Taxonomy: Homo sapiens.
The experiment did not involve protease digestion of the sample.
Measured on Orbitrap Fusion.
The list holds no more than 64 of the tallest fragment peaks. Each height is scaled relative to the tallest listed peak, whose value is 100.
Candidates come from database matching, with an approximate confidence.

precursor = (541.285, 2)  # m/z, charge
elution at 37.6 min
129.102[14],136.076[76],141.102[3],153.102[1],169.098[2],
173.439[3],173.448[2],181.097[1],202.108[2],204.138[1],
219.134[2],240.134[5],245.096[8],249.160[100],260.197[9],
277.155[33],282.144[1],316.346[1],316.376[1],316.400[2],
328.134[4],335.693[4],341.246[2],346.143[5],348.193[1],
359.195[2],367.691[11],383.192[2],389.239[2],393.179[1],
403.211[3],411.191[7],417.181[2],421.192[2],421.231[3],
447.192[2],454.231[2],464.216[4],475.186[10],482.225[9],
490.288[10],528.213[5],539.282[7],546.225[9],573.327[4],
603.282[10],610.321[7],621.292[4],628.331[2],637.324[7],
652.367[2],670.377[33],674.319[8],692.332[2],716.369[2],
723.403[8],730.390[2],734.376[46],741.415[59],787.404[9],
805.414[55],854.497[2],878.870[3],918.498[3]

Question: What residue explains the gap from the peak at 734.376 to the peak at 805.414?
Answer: It works out to 71.038, which fits alanine (A) (residue mass 71.037).

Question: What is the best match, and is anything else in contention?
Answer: YIAPM[Oxidation]TEKL
Match probability: 99%

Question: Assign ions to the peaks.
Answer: a2 = 249.160 | Y immonium = 136.076 | y7-CH4SO = 741.415 | y7 = 805.414 | y6 = 734.376 | b2 = 277.155 | y6-CH4SO = 670.377 | y6 2+ = 367.691 | internal PM[Oxidation]TE = 475.186 | y4 = 490.288 | internal PM[Oxidation]TEK = 603.282 | y2 = 260.197 | y7-H2O = 787.404 | internal PM[Oxidation] = 245.096 | y5 = 637.324 | internal PM[Oxidation]T = 346.143 | y6-CH4SO 2+ = 335.693 | y5-CH4SO = 573.327 | internal PM[Oxidation]T-H2O = 328.134 | y7 2+ = 403.211 | y8 = 918.498 | internal AP-CO = 141.102 | internal APM[Oxidation]T = 417.181 | y6-H2O = 716.369 | internal TEK = 359.195 | y8-CH4SO = 854.497 | y3 = 389.239 | internal AP = 169.098 | b3 = 348.193

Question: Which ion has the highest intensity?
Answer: It is a2 at m/z 249.160: the first 2 residues (YI), charge 1+, minus CO.